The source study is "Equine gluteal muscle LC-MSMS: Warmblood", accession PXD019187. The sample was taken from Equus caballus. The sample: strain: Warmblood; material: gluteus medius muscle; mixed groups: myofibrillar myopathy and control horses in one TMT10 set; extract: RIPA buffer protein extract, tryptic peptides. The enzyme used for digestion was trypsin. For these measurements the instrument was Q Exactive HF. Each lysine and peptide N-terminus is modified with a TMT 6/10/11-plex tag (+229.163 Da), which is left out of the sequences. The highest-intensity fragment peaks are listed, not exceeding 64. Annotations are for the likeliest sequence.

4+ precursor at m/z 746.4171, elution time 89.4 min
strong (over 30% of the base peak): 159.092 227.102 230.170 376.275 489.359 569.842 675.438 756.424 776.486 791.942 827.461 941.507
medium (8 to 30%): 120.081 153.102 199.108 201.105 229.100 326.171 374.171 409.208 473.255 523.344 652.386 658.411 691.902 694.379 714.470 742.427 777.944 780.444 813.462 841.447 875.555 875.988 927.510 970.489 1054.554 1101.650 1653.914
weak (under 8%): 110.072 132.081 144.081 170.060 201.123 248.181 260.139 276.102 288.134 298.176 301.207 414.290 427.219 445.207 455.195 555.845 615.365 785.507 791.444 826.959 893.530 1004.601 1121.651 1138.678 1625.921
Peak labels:
y1 +K 376.28
y2 +L 489.36
y3 +W 675.44
y4 +T 776.49
y5 +V 875.56
y6 +E 1004.60
y7 +P 1101.65
b1 +A 301.21
b3 +GD 473.26
b9 1138.68
b9^2 569.84
b11^2 +PF 691.90
b12^2 +E 756.42
b13^2 +A 791.94
b14 +A 1653.91
b14^2 827.46
b15^2 +P 875.99
b16^2 +M 941.51
b18^2 +PE 1054.55
y3-NH3 658.41
b9-NH3 1121.65
a14 1625.92
int. PE-CO 199.11
int. PM-CO 201.11
int. VT 201.12
int. PE 227.10
int. PM 229.10
int. TW-CO 260.14
int. TW 288.13
int. PEV 326.17
int. PFE 374.17
int. PEVT 427.22
int. PFEA 445.21
int. PMPE 455.20
F immonium 120.08
W immonium 159.09
whole tag 230.17
Top hit: AGDTIRVPVPFEAAPMPEVTWLK
Confidence: 99%
Elemental formula: C133[13C]8H222N30[15N]2O36S; Theoretical neutral mass: 2981.6454 Da; Cleavages seen: 15 of 22; Order taken from the database: G2-D3, T4-V9, P10-F11